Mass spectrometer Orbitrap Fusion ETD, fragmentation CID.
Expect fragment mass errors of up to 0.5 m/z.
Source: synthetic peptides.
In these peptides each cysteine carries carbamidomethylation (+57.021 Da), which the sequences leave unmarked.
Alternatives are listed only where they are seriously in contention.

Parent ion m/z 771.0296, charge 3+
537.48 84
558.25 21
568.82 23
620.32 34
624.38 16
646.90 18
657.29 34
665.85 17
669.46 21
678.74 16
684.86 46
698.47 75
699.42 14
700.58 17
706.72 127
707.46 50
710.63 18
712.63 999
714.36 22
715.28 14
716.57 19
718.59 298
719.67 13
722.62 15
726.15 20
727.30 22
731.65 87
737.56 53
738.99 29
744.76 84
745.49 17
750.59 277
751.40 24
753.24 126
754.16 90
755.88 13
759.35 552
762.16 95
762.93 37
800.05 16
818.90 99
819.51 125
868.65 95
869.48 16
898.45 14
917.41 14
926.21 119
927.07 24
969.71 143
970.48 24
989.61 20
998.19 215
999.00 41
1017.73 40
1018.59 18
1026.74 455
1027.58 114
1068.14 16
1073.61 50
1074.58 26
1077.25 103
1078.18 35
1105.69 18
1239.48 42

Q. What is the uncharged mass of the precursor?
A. It comes to 2310.067 Da, via (m/z − 1.00728) × 3.

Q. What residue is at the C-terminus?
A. Residue: lysine (K).

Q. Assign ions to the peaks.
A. y6 (669.46) | y10++ (568.82) | y12++ +MQ (698.47) | y13++ +Q (762.16) | y14++ +L (818.90) | y15++ +V (868.65) | y16++ +D (926.21) | y17++ +S (969.71) | y18++ +G (998.19) | y20++ +TG (1077.25) | y20+++ (718.59) | y20-H2O+++ (712.63) | b7-H2O (558.25) | b8-H2O (657.29) | b15++ or y13-H2O++ (753.24) | y19++ or b20++ (1026.74)

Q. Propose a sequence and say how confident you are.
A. TGTGGSDVLQMQNSEHHGQSIK, probability 99%

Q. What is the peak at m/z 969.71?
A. You are looking at y17++ at m/z 969.71, which corresponds to the last 17 residues (SDVLQMQNSEHHGQSIK), charge 2+.

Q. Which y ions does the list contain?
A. y6, y10, y12, y13, y14, y15, y16, y17, y18 and y20.

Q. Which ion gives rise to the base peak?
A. Peak m/z 712.63 -> y20-H2O+++: the last 20 residues (TGGSDVLQMQNSEHHGQSIK), charge 3+ after loss of water.